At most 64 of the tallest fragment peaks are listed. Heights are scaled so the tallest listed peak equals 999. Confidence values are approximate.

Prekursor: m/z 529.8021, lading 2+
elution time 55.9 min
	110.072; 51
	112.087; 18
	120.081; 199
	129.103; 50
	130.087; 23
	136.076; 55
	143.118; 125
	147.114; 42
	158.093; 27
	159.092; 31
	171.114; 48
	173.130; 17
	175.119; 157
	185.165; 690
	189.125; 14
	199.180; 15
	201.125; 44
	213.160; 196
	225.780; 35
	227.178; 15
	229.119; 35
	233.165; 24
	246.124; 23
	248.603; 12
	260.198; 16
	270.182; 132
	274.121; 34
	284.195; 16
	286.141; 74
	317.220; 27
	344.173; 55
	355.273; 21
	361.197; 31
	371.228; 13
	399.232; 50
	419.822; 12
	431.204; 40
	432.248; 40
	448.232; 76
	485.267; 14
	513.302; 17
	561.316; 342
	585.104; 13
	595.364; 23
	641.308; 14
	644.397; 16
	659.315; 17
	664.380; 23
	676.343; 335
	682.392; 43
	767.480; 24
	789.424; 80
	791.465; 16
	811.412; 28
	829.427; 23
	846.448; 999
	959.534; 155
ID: VLGIDLSWR (prob. 99%)
Modified residues: none
Molecular formula: C49H79N13O13
Monoisotopic mass: 1057.5920 Da
Precursor mass error: -2.2 ppm
Intensity explained: 80%
Backbone bonds with an ion: 8 of 8
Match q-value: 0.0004
Ions assigned:
	110.072; 51 (?)
	112.087; 18 (imm(R-17))
	120.081; 199 (?)
	129.103; 50 (?)
	130.087; 23 (?)
	136.076; 55 (?)
	143.118; 125 (int. LG-28)
	147.114; 42 (?)
	158.093; 27 (y1-17)
	159.092; 31 (imm(W))
	171.114; 48 (int. LG)
	173.130; 17 (int. LS-28)
	175.119; 157 (y1)
	185.165; 690 (a2)
	189.125; 14 (?)
	199.180; 15 (?)
	201.125; 44 (int. LS)
	213.160; 196 (b2)
	225.780; 35 (?)
	227.178; 15 (?)
	229.119; 35 (int. ID)
	233.165; 24 (?)
	246.124; 23 (int. SW-28)
	248.603; 12 (?)
	260.198; 16 (?)
	270.182; 132 (b3)
	274.121; 34 (int. SW)
	284.195; 16 (int. LGI)
	286.141; 74 (int. GID)
	317.220; 27 (?)
	344.173; 55 (y2-17)
	355.273; 21 (?)
	361.197; 31 (y2)
	371.228; 13 (?)
	399.232; 50 (?)
	419.822; 12 (?)
	431.204; 40 (y3-17)
	432.248; 40 (?)
	448.232; 76 (y3)
	485.267; 14 (?)
	513.302; 17 (?)
	561.316; 342 (y4)
	585.104; 13 (?)
	595.364; 23 (?)
	641.308; 14 (?)
	644.397; 16 (?)
	659.315; 17 (y5-17)
	664.380; 23 (?)
	676.343; 335 (y5)
	682.392; 43 (?)
	767.480; 24 (?)
	789.424; 80 (y6)
	791.465; 16 (?)
	811.412; 28 (?)
	829.427; 23 (y7-17)
	846.448; 999 (y7)
	959.534; 155 (y8)

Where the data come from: Proteolysis was carried out with trypsin. Fragmentation technique: HCD.